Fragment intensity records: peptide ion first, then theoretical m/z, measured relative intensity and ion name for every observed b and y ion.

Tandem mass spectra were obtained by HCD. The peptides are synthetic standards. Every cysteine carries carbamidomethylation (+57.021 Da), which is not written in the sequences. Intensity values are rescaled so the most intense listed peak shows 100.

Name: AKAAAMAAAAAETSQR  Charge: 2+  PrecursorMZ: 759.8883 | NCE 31
175.119 16 y1
200.139 33 b2
271.176 25 b3
303.178 3 y2
342.214 25 b4
390.210 6 y3
413.251 22 b5
417.209 3 y8(2+)
488.246 3 y10(2+)
491.257 15 y4
544.291 23 b6
615.328 24 b7
620.300 12 y5
686.365 17 b8
691.337 28 y6
724.370 13 y15(2+)
757.403 11 b9
762.374 44 y7
828.440 8 b10
833.411 59 y8
899.477 2 b11
904.448 78 y9
975.485 100 y10
1028.519 2 b12
1106.526 76 y11
1177.563 59 y12
1248.600 42 y13
1319.637 52 y14

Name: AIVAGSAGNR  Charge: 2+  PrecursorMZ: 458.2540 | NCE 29
175.119 33 y1
185.128 77 b2
284.197 23 b3
417.220 6 y4
422.735 5 y9(2+)
504.252 15 y5
561.274 78 y6
632.311 100 y7
731.379 51 y8

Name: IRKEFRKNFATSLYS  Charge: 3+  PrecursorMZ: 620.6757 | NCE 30
106.050 9 y1
269.113 24 y2
527.330 2 b4
645.875 4 b10(2+)
674.398 2 b5
696.399 3 b11(2+)
739.915 17 b12(2+)
796.457 100 b13(2+)
877.989 19 b14(2+)

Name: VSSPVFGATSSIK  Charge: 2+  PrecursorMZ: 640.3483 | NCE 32
147.113 5 y1
187.108 7 b2
260.197 2 y2
274.140 1 b3
347.229 3 y3
371.193 4 b4
405.721 1 y8(2+)
434.261 6 y4
455.256 1 y9(2+)
470.261 2 b5
503.782 40 y10(2+)
535.309 9 y5
547.298 9 y11(2+)
606.346 7 y6
617.329 1 b6
663.367 49 y7
745.388 1 b8
810.436 100 y8
909.504 22 y9
1006.557 32 y10
1093.589 11 y11
1180.621 9 y12

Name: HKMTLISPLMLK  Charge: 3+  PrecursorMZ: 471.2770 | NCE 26
147.113 9 y1
260.197 6 y2
266.161 4 b2
301.191 31 y5(2+)
306.170 13 b5(2+)
344.707 19 y6(2+)
362.712 13 b6(2+)
391.237 9 y3
406.228 7 b7(2+)
454.755 3 b8(2+)
498.249 5 b4
504.321 11 y4
511.297 5 b9(2+)
576.817 2 b10(2+)
601.374 68 y5
611.333 36 b5
633.359 1 b11(2+)
688.406 100 y6
724.417 13 b6
801.490 29 y7
811.449 6 b7
914.574 2 y8

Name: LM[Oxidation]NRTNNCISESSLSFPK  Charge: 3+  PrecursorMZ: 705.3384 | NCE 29
147.113 16 y1
244.166 30 y2
261.127 5 b2
391.234 13 y3
430.706 22 b7(2+)
478.266 8 y4
510.721 28 b8(2+)
632.318 7 b5
678.382 15 y6
746.361 11 b6
765.414 32 y7
860.404 17 b7
870.423 4 y15(2+)
894.457 20 y8
927.444 15 y16(2+)
981.489 100 y9
1000.962 6 y17(2+)
1020.435 18 b8
1094.573 17 y10
1133.519 9 b9

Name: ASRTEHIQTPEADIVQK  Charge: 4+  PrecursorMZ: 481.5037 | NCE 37
147.113 50 y1
159.076 18 b2
244.166 4 y4(2+)
275.171 35 y2
341.667 49 b6(2+)
374.240 60 y3
398.209 35 b7(2+)
462.238 100 b8(2+)
487.324 32 y4
512.762 75 b9(2+)
545.268 23 b5
561.289 6 b10(2+)
602.351 29 y5
625.810 19 b11(2+)
673.388 22 y6
682.327 92 b6
718.842 7 b13(2+)
795.411 43 b7
923.469 39 b8
1024.517 18 b9

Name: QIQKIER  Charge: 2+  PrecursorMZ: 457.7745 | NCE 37
175.119 100 y1
242.150 7 b2
304.162 30 y2
417.246 44 y3
545.341 65 y4
673.399 81 y5
786.483 14 y6

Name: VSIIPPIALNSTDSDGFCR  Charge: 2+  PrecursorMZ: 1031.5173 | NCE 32
175.119 2 y1
187.108 5 b2
300.192 21 b3
335.150 1 y2
413.276 4 b4
482.218 1 y3
510.329 1 b5
539.240 24 y4
607.381 1 b6
636.270 1 y11(2+)
654.266 1 y5
720.465 1 b7
728.330 1 y13(2+)
741.298 13 y6
776.857 7 y14(2+)
791.503 1 b8
825.383 100 y15(2+)
856.325 2 y7
881.925 1 y16(2+)
957.373 3 y8
1044.405 5 y9
1158.448 10 y10
1271.532 7 y11
1342.569 10 y12
1455.653 3 y13
1552.706 8 y14
1649.759 38 y15

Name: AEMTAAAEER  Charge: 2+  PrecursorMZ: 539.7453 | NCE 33
175.119 14 y1
201.087 94 b2
288.143 1 y5(2+)
304.162 23 y2
323.661 1 y6(2+)
332.127 9 b3
374.185 2 y7(2+)
433.204 11 y3
439.705 2 y8(2+)
504.241 38 y4
575.278 80 y5
646.315 94 y6
747.363 100 y7
878.404 73 y8
1007.446 1 y9

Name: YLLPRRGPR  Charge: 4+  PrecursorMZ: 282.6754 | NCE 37
175.119 100 y1
243.151 19 y4(2+)
246.821 77 y6(3+)
272.172 32 y2
284.516 28 y7(3+)
322.210 41 y8(3+)
329.193 83 y3
369.728 47 y6(2+)
485.294 12 y4

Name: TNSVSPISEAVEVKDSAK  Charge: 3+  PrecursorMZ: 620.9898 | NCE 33
147.113 69 y1
216.098 97 b2
218.150 16 y2
303.130 42 b3
305.182 20 y3
402.198 9 b4
420.209 27 y4
438.245 9 y8(2+)
473.764 9 y9(2+)
538.285 6 y10(2+)
548.304 45 y5
581.801 24 y11(2+)
586.283 7 b6
638.343 7 y12(2+)
647.372 26 y6
686.870 100 y13(2+)
721.380 13 b14(2+)
730.386 88 y14(2+)
776.415 51 y7
779.920 13 y15(2+)
786.399 6 b8
823.436 11 y16(2+)
875.483 48 y8
946.520 43 y9
1075.563 27 y10
1162.595 74 y11
1275.679 15 y12
1372.732 11 y13
1459.764 9 y14

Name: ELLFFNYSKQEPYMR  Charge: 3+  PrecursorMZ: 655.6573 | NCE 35
175.119 82 y1
243.134 46 b2
306.159 10 y2
356.218 6 b3
469.223 8 y3
476.239 7 y7(2+)
519.755 6 y8(2+)
566.276 100 y4
601.287 21 y9(2+)
658.309 23 y10(2+)
695.318 33 y5
731.843 61 y11(2+)
805.377 32 y12(2+)
823.377 63 y6
861.919 20 y13(2+)
951.472 34 y7
1038.504 55 y8
1201.567 15 y9
1315.610 15 y10